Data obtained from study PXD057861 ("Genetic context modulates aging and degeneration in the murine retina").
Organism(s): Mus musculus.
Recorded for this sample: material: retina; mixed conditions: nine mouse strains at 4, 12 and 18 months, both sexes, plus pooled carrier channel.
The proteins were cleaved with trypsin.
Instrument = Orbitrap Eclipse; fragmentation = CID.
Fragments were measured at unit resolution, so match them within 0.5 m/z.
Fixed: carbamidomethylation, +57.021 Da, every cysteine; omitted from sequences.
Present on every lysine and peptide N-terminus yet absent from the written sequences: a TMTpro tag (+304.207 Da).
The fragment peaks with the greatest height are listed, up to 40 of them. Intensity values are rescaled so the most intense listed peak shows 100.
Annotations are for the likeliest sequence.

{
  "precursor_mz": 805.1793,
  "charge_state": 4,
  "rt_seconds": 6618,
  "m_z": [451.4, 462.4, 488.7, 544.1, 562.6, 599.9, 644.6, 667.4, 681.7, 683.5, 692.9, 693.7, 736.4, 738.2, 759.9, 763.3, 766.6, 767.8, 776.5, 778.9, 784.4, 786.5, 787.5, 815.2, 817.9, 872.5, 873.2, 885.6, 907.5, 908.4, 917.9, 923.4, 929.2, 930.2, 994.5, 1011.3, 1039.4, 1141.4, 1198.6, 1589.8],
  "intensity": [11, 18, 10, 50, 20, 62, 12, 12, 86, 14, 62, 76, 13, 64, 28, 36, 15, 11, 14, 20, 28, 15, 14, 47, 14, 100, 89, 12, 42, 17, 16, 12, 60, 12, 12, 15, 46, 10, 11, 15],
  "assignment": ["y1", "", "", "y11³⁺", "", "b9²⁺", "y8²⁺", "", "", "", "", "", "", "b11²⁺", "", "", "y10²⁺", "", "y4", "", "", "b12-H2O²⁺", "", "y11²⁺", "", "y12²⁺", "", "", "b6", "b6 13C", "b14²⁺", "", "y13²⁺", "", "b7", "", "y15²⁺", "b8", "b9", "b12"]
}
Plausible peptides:
- STEATLSFGYLDPFPPEERPEVK [confident, 99%]
Modifications: only the fixed ones | Calculated mass: 3216.6840 Da | Error: +1.3 ppm | Intensity explained: 51% | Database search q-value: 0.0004 | Protein: Contactin-1 (Cntn1, P12960) | Residues: 125-147 | Taxon: Mus musculus | Observed mass: 3216.688 Da | Order not shown by the fragments: S1-L6, P16-R19, P20-V22